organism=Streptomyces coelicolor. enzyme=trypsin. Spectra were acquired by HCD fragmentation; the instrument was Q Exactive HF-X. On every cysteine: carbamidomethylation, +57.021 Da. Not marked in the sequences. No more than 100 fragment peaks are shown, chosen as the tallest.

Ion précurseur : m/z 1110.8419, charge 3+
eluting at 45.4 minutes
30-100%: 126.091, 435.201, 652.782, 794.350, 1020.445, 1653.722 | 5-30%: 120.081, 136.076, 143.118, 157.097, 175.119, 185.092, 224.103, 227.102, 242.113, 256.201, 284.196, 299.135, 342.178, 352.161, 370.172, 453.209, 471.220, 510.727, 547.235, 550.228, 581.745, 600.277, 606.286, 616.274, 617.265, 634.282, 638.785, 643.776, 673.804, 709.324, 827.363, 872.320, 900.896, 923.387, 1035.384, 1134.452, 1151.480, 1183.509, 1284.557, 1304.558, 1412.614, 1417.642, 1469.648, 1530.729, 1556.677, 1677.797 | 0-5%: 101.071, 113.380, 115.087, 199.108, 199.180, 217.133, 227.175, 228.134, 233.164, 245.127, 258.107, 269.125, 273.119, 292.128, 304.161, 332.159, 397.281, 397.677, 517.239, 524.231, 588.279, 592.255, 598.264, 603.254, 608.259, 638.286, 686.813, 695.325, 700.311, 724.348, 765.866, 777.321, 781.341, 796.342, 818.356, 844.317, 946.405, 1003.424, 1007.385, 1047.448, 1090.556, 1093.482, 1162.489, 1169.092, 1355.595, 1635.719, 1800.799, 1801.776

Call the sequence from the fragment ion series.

The precursor m/z of 1110.8419 at charge 3+ translates to a neutral mass of 3329.504 Da.

Reading from the C-terminal end, the y series starts at water plus a proton (19.018):
y1 175.119: +156.101 = R
y2 304.161: +129.042 = E
y3 435.201: +131.040 = M
y4 550.228: +115.027 = D
y6 794.350: +244.122 = a gap consistent with F + P, or L/I + M
y7 923.387: +129.037 = E
y8 1020.445: +97.058 = P
y9 1183.509: +163.064 = Y
y10 1284.557: +101.048 = T
y11 1355.595: +71.038 = A
y12 1412.614: +57.019 = G
y13 1469.648: +57.034 = G
y14 1556.677: +87.029 = S
y15 1653.722: +97.045 = P
y16 1800.799: +147.077 = F
Delta (MH+ - last y): 1529.71 = a gap (residues unknown)

The b series is read from the N-terminus and starts from a proton (1.007):
b ion 258.107: +257.100 = a gap consistent with A + W, or C(+57.02) + P, or E + Q
b ion 872.320: +614.213 = a gap (residues unknown)
b ion 1035.384: +163.064 = Y
b ion 1134.452: +99.068 = V
b ion 1304.558: +170.106 = a gap consistent with A + V, or G + L/I
b ion 1417.642: +113.084 = L/I
b ion 1530.729: +113.087 = L/I
b ion 1677.797: +147.068 = F

So far the sequence reads [257.100 Da][614.213 Da]YV[170.106 Da]LLFPSGGATYPE[244.122 Da]DMER, with masses in place of the unread parts. L is written for L/I.

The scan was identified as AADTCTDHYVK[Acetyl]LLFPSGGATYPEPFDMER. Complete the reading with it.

257.100: AAD, 257.101 by calculation
614.213: TC[Carbamidomethyl]TDH, 614.212 by calculation
170.106: K[Acetyl], 170.106 by calculation
244.122: PF, 244.121 by calculation
Calculated mass 3329.501 Da; observed 3329.504 Da.

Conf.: 99%
Peak annotations: 115.087 [a(2)]; 120.081 [imm F]; 126.091 [imm K(ac)-17]; 136.076 [imm Y]; 143.118 [imm K(ac)]; 157.097 [internal-PS-28]; 175.119 [y(1)]; 185.092 [internal-PS]; 199.108 [internal-PE-28]; 199.180 [internal-LL-28]; 217.133 [internal-FP-28]; 224.103 [internal-PSG-18]; 227.102 [internal-PE]; 227.175 [internal-LL]; 242.113 [internal-PSG]; 245.127 [internal-FP]; 256.201 [internal-K[Acetyl]L-28]; 258.107 [b(3)]; 273.119 [internal-SGGA]; 284.196 [internal-K[Acetyl]L]; 299.135 [internal-PSGG]; 304.161 [y(2)]; 332.159 [internal-FPS]; 370.172 [internal-PSGGA]; 397.281 [internal-K[Acetyl]LL]; 397.677 [y(6)^2]; 435.201 [y(3)]; 471.220 [internal-PEPF]; 510.727 [y(8)^2]; 550.228 [y(4)]; 592.255 [y(9)^2]; 643.776 [b(11)-18^2]; 652.782 [b(11)^2]; 709.324 [b(12)^2]; 765.866 [b(13)^2]; 777.321 [y(6)-17]; 794.350 [y(6)]; 818.356 [y(15)-18^2]; 827.363 [y(15)^2]; 872.320 [b(8)]; 900.896 [y(16)^2]; 923.387 [y(7)]; 1003.424 [y(8)-17]; 1007.385 [a(9)]; 1020.445 [y(8)]; 1035.384 [b(9)]; 1134.452 [b(10)]; 1183.509 [y(9)]; 1284.557 [y(10)]; 1304.558 [b(11)]; 1355.595 [y(11)]; 1412.614 [y(12)]; 1417.642 [b(12)]; 1469.648 [y(13)]; 1530.729 [b(13)]; 1556.677 [y(14)]; 1635.719 [y(15)-18]; 1653.722 [y(15)]; 1677.797 [b(14)]; 1800.799 [y(16)]